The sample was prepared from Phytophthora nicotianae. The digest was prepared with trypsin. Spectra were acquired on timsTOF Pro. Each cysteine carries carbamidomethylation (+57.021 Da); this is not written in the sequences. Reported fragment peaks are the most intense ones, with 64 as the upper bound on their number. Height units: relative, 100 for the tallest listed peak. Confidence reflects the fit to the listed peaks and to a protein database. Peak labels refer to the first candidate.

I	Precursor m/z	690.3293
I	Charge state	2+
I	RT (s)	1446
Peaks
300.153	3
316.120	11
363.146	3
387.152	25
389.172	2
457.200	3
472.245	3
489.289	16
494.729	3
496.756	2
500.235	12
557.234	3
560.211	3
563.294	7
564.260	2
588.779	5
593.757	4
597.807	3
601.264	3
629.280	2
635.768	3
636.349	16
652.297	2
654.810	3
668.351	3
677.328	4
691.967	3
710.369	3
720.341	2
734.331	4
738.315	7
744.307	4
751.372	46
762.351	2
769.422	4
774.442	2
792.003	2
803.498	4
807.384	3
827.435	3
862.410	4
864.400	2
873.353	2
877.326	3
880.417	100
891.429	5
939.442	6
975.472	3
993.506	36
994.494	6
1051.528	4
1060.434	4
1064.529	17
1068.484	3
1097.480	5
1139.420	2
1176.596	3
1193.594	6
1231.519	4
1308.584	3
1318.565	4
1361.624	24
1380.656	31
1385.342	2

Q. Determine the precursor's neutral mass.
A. Mass (neutral) 1378.644 Da, computed as (m/z − 1.00728) × 2.

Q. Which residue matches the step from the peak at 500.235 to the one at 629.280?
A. The interval measures 129.045 and matches glutamate (E), residue mass 129.043.

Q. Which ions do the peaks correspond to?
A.
316.120	b3
387.152	b4
472.245	y4-NH3
500.235	b5
588.779	y10-NH3 2+
629.280	b6
636.349	y5
654.810	y11 2+
744.307	b7
751.372	y6
862.410	y7-H2O
873.353	b8-H2O
880.417	y7
993.506	y8
1064.529	y9
1193.594	y10

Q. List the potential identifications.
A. ADEAIEDFSVQR
Reliability: high
Lower-ranked matches: n/a

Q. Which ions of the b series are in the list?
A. b3, b4, b5, b6 and b7.

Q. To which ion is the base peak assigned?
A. m/z 880.417, ion y7, the last 7 residues (EDFSVQR), charge 1+.